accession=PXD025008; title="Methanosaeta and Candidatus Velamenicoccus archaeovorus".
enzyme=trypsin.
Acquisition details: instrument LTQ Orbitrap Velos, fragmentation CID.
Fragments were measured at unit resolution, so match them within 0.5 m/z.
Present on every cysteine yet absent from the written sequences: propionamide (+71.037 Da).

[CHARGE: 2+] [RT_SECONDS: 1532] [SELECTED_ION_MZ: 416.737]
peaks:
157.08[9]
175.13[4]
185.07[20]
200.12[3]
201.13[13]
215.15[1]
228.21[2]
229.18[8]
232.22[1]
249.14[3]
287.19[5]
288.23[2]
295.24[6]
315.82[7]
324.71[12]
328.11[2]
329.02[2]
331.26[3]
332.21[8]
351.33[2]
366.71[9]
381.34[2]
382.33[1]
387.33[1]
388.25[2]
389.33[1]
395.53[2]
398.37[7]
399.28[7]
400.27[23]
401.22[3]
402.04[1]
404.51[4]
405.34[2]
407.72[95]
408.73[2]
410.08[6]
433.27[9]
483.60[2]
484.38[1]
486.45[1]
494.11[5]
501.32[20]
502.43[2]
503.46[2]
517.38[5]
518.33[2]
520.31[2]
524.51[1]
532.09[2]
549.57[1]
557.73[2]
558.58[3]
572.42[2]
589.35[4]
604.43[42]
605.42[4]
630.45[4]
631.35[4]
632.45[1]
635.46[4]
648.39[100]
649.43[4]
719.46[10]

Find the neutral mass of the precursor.
Neutral mass: 831.459 Da; formula: (m/z − 1.00728) × 2.

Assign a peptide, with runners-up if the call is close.
- IAFTPQR | 0.98

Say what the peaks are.
157.08 a2 or y1-18; 175.13 y1; 185.07 b2; 324.71 y5^2+; 332.21 b3; 400.27 y3; 401.22 y3 M+1; 407.72 precursor-18^2+; 433.27 b4; 501.32 y4; 648.39 y5; 649.43 y5 M+1; 719.46 y6

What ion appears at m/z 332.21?
Ion b3 is the peak at m/z 332.21: the first 3 residues (IAF), charge 1+.